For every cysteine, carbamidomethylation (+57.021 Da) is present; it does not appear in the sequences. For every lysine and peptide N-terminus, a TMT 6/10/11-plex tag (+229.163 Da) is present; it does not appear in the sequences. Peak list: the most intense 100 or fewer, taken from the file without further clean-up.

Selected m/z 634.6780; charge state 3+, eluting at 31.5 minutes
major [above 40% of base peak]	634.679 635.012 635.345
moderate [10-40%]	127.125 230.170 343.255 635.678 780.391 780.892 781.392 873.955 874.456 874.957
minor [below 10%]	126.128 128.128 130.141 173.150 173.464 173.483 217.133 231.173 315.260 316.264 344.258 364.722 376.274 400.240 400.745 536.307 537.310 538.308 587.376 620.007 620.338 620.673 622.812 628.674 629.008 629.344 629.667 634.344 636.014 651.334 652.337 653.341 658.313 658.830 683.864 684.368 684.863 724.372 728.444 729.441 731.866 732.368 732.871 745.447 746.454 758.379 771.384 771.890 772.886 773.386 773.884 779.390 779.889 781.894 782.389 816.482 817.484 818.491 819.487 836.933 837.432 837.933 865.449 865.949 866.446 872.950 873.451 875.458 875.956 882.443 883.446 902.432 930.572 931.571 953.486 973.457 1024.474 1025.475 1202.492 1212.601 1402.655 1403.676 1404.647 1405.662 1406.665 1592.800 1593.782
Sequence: LPFASALATGADCK + a sodium ion in place of a proton (+21.982 Da) (site open)
Confidence in the match: probable
Could also be: n/a
Peak assignments:
126.128  tag reporter
127.125  tag reporter
128.128  tag reporter
130.141  tag reporter
230.170  intact tag
231.173  intact tag isotope
315.260  a1
316.264  a1 isotope
343.255  b1
344.258  b1 isotope
376.274  y1
536.307  y2
537.310  y2 isotope
538.308  y2 2nd isotope
587.376  b3
622.812  y10 2+
628.674  p-H2O 3+
629.008  p-H2O 3+ isotope
629.344  p-H2O 3+ 2nd isotope
634.679  p 3+
635.012  p 3+ isotope
635.345  p 3+ 2nd isotope
635.678  p 3+ 3rd isotope
731.866  y12 2+
732.368  y12 2+ isotope
732.871  y12 2+ 2nd isotope
745.447  b5
771.384  y13-H2O 2+
771.890  y13-H2O 2+ isotope
780.391  y13 2+
780.892  y13 2+ isotope
781.392  y13 2+ 2nd isotope
781.894  y13 2+ 3rd isotope
816.482  b6
902.432  y6
973.457  y7

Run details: Species: Chlamydomonas reinhardtii. Protein cleavage by trypsin. Fragmentation was carried out by HCD, with Orbitrap Fusion as the instrument.